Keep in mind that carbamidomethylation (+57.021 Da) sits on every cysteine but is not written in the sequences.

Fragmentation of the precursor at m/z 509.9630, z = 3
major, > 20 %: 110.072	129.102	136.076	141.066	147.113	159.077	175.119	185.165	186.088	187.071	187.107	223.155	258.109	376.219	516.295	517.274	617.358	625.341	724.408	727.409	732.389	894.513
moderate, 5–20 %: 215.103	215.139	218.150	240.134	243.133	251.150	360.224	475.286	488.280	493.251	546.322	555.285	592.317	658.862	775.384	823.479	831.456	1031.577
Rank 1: VIGQVHAVVHQGGVK (0.99)
Mods: none
Chemical formula: C68H114N22O18
Explained intensity: 41%
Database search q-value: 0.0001
Protein: Cell wall biogenesis protein Ecm15 (NCU06201, U9W4M3)
Species: Neurospora crassa
Neutral mass: 1526.867 Da
Peak labels: 110.07 -> Imm-H | 129.10 -> y1-H2O | 147.11 -> y1 | 185.17 -> a2 | 360.22 -> y4 | 488.28 -> y5 | 516.30 -> y10^2 | 625.34 -> y6 | 724.41 -> y7 | 823.48 -> y8 | 894.51 -> y9 | 1031.58 -> y10

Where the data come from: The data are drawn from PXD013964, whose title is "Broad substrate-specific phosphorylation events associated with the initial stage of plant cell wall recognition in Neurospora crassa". The biological source of the sample is Neurospora crassa. Conditions of this sample: strain: FGSC 2489; genotype: wild type; medium: Vogel's salts, pre-grown on 2% sucrose; treatment: glucomannodextrins; dose: 2 mM; time: 2 minute. Digestion was done with trypsin. Instrument: Q Exactive.